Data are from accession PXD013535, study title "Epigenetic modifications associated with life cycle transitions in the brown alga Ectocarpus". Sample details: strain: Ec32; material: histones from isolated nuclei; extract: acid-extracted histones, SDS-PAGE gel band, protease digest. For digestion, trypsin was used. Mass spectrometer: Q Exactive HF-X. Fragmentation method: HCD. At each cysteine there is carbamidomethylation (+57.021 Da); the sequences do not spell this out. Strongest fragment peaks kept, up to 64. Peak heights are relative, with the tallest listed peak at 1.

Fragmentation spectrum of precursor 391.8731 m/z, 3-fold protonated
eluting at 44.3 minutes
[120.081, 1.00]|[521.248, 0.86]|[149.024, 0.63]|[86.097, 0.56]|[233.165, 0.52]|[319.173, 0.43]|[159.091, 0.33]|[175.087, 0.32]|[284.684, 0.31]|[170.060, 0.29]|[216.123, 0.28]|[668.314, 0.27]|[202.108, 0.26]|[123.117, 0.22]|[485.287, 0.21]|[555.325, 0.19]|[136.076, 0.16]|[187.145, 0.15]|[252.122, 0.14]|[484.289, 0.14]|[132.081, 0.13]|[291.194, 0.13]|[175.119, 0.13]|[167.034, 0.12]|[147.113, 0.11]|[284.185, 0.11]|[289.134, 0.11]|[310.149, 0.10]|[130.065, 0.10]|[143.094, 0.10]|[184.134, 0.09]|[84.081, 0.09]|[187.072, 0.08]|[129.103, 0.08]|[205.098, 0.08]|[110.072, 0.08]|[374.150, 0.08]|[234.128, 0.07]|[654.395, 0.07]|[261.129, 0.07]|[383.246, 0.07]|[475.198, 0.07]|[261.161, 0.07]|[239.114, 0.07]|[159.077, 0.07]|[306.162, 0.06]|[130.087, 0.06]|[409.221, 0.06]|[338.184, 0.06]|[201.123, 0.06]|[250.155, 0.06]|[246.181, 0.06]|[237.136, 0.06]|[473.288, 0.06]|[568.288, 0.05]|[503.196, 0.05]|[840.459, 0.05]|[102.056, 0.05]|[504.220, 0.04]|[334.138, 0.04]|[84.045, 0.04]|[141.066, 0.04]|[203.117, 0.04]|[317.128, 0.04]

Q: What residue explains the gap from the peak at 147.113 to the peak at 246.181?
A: They sit 99.068 apart, and that matches valine (V) (residue mass 99.068).

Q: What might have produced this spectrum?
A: WFGEVATHVK (confidence 99%)

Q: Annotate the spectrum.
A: E-H2O immonium = 84.045, K-NH3 immonium = 84.081, E immonium = 102.056, H immonium = 110.072, F immonium = 120.081, y1-H2O = 129.103, y1-NH3 = 130.087, y1 = 147.113, W immonium = 159.091, y2 = 246.181, a2 = 306.162, internal ATH = 310.149, internal FGE = 334.138, internal THV = 338.184, internal VATH = 409.221, y4 = 484.289, y5 = 555.325, y6 = 654.395, y8 = 840.459